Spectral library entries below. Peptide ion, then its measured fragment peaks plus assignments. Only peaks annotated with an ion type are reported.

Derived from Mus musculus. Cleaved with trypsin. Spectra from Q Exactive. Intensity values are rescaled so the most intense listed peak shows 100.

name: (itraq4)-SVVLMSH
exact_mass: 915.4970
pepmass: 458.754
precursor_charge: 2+
mzs: [104.053, 110.071, 145.108, 156.077, 185.165, 199.144, 204.146, 213.160, 219.080, 225.098, 232.141, 243.109, 303.215, 312.228, 313.199, 331.210, 356.139, 374.149, 402.283, 412.268, 430.279, 487.234, 515.368, 543.363, 586.301, 674.403, 743.423]
intensities: [5, 52, 15, 89, 1, 2, 4, 2, 1, 23, 21, 31, 8, 1, 3, 45, 2, 6, 19, 2, 100, 3, 7, 38, 1, 3, 1]
assignment: ["immonium M", "immonium H", "whole tag", "y1", "VL-CO internal", "VV internal", "a1", "VL internal", "MS internal", "y2-H2O", "b1", "y2", "a2", "VVL internal", "b2-H2O", "b2", "y3-H2O", "y3", "a3", "b3-H2O", "b3", "y4", "a4", "b4", "y5", "b5", "b6-H2O"]
Match confidence: secure

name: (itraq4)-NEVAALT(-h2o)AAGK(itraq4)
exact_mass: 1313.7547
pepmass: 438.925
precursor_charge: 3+
mzs: [102.055, 145.108, 259.153, 291.215, 348.236, 360.201, 388.195, 402.247, 419.273, 459.268, 487.263, 490.311, 558.300, 573.348, 601.343, 629.338, 742.425, 757.471]
intensities: [4, 46, 18, 87, 93, 10, 73, 5, 97, 11, 64, 18, 100, 8, 30, 72, 5, 7]
assignment: ["immonium E", "whole tag", "b1", "y1", "y2", "a2", "b2", "y3-NH3", "y3", "a3", "b3", "y4", "b4", "y5", "a5", "b5", "b6", "y7"]
Match confidence: probable

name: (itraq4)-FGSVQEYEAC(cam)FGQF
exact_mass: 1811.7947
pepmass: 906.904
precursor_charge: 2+
mzs: [101.071, 102.055, 120.081, 133.043, 136.076, 145.109, 166.086, 276.134, 277.118, 292.178, 333.156, 334.140, 365.127, 408.237, 418.221, 436.231, 507.305, 517.290, 535.300, 635.364, 663.359, 764.407, 792.402, 927.476, 955.465, 1084.507, 1155.544]
intensities: [14, 11, 100, 30, 71, 35, 13, 35, 36, 16, 11, 10, 10, 8, 30, 36, 24, 34, 45, 7, 66, 18, 98, 10, 33, 32, 14]
assignment: ["immonium Q", "immonium E", "immonium F", "immonium C(cam)", "immonium Y", "whole tag", "y1", "y2-H2O", "y2-NH3", "b1", "y3-H2O", "y3-NH3", "C(cam)FG internal", "a3", "b3-H2O", "b3", "a4", "b4-H2O", "b4", "a5", "b5", "a6", "b6", "a7", "b7", "b8", "b9"]
Match confidence: secure

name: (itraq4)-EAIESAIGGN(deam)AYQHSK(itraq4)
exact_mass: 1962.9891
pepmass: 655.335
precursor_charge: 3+
mzs: [101.071, 102.055, 110.071, 136.076, 145.108, 159.076, 225.097, 244.092, 246.156, 258.156, 274.152, 291.215, 301.113, 313.180, 313.672, 317.194, 345.189, 350.134, 360.236, 378.246, 403.716, 430.277, 439.235, 458.273, 496.751, 497.295, 515.306, 553.770, 559.319, 587.315, 625.352, 626.337, 637.313, 643.360, 646.353, 674.348, 717.391, 727.375, 745.385, 806.429, 858.470, 877.467, 915.487, 972.511, 992.494, 1049.507, 1087.528, 1088.523, 1106.535, 1219.618]
intensities: [8, 6, 29, 44, 27, 11, 6, 6, 15, 14, 24, 57, 6, 17, 15, 5, 45, 6, 9, 100, 12, 26, 13, 54, 6, 14, 78, 14, 5, 60, 12, 29, 12, 17, 8, 56, 10, 61, 54, 23, 19, 20, 6, 6, 9, 7, 6, 8, 37, 6]
assignment: ["immonium Q", "immonium E", "immonium H", "immonium Y", "whole tag", "SA internal", "HS internal", "GN(deam)A internal", "a1", "y3²⁺", "b1", "y1", "GGN(deam)A internal", "y4-H2O²⁺", "y4-NH3²⁺", "a2", "b2", "N(deam)AY internal", "y2-H2O", "y2", "y5²⁺", "a3", "y6²⁺", "b3", "y7²⁺", "y3-H2O", "y3", "y9²⁺", "a4", "b4", "y4-H2O", "y4-NH3", "y11-NH3²⁺", "y4", "a5", "b5", "a6", "b6-H2O", "b6", "y5", "b7", "y6", "b8", "b9", "y7", "y8", "b10", "y9-H2O", "y9", "y10"]
Match confidence: secure